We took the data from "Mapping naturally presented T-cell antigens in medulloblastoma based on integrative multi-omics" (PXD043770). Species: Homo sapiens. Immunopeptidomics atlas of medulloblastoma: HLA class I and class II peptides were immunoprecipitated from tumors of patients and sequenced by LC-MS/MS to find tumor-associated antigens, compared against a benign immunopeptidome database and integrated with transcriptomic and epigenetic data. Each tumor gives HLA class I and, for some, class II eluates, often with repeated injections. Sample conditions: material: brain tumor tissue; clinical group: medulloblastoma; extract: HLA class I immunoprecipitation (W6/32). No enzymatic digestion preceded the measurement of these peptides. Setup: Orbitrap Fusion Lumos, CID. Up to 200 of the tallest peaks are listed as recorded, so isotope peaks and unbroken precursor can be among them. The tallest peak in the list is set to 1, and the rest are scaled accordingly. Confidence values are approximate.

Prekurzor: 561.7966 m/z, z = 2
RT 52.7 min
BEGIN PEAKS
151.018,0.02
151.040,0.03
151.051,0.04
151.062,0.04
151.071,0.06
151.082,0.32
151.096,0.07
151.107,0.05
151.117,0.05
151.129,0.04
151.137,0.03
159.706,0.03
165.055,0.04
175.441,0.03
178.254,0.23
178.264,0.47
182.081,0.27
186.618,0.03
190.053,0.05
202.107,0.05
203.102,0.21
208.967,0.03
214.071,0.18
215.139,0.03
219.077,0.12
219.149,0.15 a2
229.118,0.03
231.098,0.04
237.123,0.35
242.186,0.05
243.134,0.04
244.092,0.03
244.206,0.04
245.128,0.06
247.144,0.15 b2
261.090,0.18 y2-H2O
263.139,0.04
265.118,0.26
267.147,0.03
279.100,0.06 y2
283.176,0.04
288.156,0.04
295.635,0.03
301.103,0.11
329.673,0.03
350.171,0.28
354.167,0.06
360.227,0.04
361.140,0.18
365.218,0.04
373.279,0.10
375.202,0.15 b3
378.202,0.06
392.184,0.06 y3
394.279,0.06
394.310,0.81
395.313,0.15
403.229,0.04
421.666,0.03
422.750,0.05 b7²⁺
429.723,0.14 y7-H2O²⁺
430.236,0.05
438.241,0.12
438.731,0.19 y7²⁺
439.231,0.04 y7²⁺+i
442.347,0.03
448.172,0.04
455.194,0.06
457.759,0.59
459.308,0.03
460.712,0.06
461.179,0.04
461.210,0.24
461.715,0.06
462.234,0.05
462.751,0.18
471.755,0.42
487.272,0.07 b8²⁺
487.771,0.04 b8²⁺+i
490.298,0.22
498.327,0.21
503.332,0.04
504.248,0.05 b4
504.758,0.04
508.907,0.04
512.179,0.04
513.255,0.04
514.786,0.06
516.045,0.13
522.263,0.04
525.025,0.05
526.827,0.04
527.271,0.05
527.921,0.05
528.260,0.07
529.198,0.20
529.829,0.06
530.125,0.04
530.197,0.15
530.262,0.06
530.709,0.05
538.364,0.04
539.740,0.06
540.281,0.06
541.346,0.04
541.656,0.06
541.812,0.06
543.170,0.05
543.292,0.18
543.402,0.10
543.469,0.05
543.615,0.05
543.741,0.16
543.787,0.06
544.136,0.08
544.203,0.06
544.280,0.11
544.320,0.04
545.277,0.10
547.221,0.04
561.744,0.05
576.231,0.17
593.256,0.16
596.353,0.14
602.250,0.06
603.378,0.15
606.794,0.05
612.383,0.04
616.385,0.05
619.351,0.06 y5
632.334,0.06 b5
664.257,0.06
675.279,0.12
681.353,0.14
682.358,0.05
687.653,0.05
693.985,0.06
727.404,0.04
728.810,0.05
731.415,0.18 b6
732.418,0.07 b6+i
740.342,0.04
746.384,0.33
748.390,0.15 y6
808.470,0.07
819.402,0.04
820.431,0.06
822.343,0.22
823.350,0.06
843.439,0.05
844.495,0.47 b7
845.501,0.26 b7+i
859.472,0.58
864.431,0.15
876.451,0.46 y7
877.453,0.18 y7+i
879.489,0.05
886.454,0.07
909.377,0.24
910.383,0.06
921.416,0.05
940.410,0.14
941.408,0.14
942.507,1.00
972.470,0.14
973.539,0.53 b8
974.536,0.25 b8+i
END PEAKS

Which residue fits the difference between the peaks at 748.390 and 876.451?
They sit 128.061 apart, and that matches glutamine (Q) (residue mass 128.059).

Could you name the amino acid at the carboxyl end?
Methionine, symbol M.

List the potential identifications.
FVQEKVLEM
Confidence: 0.99
Competing matches: none